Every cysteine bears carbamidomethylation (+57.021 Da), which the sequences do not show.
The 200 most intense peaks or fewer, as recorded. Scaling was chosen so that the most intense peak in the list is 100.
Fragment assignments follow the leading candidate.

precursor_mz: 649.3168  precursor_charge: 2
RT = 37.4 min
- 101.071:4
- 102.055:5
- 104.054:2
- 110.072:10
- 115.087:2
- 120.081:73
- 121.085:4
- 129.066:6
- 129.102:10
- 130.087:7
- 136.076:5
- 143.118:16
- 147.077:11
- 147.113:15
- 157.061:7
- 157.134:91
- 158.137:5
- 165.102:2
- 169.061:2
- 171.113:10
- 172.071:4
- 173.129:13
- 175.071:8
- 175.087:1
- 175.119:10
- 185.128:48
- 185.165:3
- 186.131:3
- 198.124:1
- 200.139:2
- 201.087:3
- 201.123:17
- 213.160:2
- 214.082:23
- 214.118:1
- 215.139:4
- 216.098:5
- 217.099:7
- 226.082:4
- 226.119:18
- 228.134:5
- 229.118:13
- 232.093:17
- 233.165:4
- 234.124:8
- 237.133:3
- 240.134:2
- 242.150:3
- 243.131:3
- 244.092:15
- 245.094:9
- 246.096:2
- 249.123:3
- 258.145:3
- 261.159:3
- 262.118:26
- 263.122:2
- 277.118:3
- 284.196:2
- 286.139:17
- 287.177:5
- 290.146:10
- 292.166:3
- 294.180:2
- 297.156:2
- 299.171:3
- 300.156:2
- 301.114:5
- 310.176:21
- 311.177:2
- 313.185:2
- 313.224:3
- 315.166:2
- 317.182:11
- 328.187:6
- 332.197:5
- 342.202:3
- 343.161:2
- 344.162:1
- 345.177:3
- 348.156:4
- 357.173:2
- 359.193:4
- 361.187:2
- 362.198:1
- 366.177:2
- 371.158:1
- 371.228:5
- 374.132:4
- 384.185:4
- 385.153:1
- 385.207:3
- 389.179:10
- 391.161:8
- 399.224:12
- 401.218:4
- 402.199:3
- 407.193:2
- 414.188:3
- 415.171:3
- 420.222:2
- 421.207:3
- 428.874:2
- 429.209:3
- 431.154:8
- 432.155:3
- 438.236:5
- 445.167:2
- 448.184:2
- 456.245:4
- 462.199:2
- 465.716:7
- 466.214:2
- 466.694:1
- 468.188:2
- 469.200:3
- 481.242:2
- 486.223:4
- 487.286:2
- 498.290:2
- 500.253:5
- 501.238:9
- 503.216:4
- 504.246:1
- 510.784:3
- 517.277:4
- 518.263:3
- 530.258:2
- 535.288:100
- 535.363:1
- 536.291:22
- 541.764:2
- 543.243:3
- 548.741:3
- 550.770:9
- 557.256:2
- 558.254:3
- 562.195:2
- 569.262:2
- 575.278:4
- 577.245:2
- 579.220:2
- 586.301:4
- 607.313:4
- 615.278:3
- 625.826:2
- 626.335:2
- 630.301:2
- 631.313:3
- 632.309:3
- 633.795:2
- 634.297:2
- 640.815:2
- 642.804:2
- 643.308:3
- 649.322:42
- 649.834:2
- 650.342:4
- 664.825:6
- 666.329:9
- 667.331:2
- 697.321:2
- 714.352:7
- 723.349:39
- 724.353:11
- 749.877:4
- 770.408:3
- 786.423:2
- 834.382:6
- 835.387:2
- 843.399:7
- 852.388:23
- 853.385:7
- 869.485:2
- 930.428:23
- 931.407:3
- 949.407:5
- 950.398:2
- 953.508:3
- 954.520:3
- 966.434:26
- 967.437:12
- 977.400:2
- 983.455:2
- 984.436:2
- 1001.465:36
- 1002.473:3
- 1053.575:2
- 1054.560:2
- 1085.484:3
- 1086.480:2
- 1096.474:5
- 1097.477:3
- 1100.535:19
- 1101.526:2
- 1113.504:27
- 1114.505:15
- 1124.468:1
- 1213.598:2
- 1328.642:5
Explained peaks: y1 (147.113); y2 (310.176); y3 (438.236); y4 (535.288); y5 (666.329); y6 (723.349); y7 (852.388); y8 (966.434); y9 (1113.504); y9^2+ (557.256); b2 (185.128); b3 (332.197); b5 (575.278); b6 (632.309); y1-H2O (129.102); y1-NH3 (130.087); y2-H2O (292.166); y3-H2O (420.222); y3-NH3 (421.207); y4-H2O (517.277); y4-NH3 (518.263); y7-H2O (834.382); y8-NH3 (949.407); y9-NH3 (1096.474); y9-NH3^2+ (548.741); b4-NH3 (429.209); b5-NH3 (558.254); b6-NH3 (615.278); a2 (157.134); internal-PQ-CO (198.124); internal-NE-CO (216.098); internal-NE-H2O (226.082); internal-PQ (226.119); internal-IF-CO (233.165); internal-FN-CO (234.124); internal-NE (244.092); internal-IF (261.159); internal-FN (262.118); internal-NEG (301.114); internal-PQY (389.179); internal-FNE (391.161); internal-NEGM (432.155); internal-FNEG (448.184); internal-IFNE (504.246); immonium Q (101.071); immonium E (102.055); immonium M (104.054); immonium F (120.081); immonium Y (136.076); immonium F 13C (121.085); a2 13C (158.137); b2 13C (186.131); internal-FN 13C (263.122); y2 13C (311.177); y4 13C (536.291); y5 13C (667.331); y6 13C (724.353); y7-H2O 13C (835.387); y7 13C (853.385); y8 13C (967.437); y9-NH3 13C (1097.477); y9 13C (1114.505)
Peptide matches:
1) AIFNEGMPQYK (0.99)
Modified residues: none
Chemical formula: C59H88N14O17S
Monoisotopic mass: 1296.6173 Da
Mass error: +1.4 ppm
Share of listed intensity explained: 53%
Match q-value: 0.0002
Organism: Psylliodes chrysocephalus
Residues whose order the peaks leave open: A1-I2

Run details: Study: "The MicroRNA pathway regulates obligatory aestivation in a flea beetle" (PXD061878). The sample analysed here came from Psylliodes chrysocephalus. Conditions of this sample: material: whole body, adult females (pool of 4). The digest was prepared with trypsin. Instrument: Q Exactive, HCD.